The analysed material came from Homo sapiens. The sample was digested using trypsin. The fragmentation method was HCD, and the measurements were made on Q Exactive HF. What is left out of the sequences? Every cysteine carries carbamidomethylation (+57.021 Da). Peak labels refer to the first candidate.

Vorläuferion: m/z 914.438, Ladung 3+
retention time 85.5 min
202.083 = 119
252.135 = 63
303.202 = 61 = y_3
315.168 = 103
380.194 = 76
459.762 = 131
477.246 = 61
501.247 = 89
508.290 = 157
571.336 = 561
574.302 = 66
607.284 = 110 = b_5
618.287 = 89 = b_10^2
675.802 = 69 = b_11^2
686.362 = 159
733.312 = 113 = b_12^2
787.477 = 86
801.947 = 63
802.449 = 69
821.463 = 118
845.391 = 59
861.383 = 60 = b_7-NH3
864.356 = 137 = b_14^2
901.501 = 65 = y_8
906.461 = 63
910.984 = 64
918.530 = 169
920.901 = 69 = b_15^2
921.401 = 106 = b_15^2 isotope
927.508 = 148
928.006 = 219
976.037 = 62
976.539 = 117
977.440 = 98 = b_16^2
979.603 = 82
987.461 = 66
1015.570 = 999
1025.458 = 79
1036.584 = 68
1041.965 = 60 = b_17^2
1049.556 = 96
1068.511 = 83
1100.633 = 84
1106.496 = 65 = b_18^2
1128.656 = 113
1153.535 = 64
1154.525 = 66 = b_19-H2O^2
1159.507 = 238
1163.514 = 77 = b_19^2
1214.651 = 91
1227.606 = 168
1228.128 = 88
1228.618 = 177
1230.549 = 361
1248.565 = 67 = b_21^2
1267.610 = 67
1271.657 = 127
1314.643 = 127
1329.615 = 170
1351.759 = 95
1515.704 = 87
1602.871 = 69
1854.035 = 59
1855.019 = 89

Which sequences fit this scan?
RTSFDDRLEDDDFDLIEENLGVK
Confidence in the match: 0.99

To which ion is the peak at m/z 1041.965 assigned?
The peak at m/z 1041.965 is b_17^2: the first 17 residues (RTSFDDRLEDDDFDLIE), charge 2+.